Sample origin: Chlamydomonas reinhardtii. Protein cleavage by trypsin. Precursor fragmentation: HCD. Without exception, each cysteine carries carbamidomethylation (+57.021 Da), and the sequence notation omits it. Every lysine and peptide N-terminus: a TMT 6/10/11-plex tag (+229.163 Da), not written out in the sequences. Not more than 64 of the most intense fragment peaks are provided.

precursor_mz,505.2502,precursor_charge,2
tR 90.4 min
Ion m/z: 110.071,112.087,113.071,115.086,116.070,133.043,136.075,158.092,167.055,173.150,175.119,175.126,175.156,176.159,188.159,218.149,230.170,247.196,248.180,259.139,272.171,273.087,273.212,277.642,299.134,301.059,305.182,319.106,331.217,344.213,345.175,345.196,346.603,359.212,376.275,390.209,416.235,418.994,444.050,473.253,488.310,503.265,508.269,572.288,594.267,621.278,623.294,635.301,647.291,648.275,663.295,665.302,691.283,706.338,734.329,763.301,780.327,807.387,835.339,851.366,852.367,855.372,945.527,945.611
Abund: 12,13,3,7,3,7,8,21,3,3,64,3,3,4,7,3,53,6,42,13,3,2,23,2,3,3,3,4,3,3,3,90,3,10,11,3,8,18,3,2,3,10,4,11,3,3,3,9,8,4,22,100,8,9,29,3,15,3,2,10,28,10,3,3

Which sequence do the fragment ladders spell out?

A precursor at m/z 505.2502 with charge 2+ means a neutral mass of 1008.486 Da.

Reading from the C-terminal end, the y series starts at water plus a proton (19.018):
y1 175.119: +156.101 = R
y(n) 594.267: +419.148 = an unread stretch
y(n) 665.302: +71.035 = A
From the last y ion up to MH+: 344.19 = D with the terminal +229.16

b series from the N-terminal end, starting value H+ (1.007):
b1 345.196: +344.189 = D with the terminal +229.16
b2 416.235: +71.039 = A
b3 503.265: +87.030 = S
b4 663.295: +160.030 = C(+57.02)
b5 734.329: +71.034 = A
Step from the final b ion to the whole peptide (MH+ - H2O): 257.15 = a gap that fits R + T (order open)

b 734.329 plus y 175.119 differs from the neutral mass plus two protons by 101.05 = T

Result: DASCATR, 1008.486 Da (calculated).

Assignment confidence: secure, 99%
Assignments:
112.087,Imm-R-NH3
133.043,Imm-C(cam)
158.092,y1-NH3
175.119,y1
230.170,intact tag
259.139,y2-NH3
319.106,ASC internal
345.196,b1
416.235,b2
503.265,b3
594.267,y5
635.301,a4
647.291,y6-H2O
648.275,y6-NH3
663.295,b4
665.302,y6
706.338,a5
734.329,b5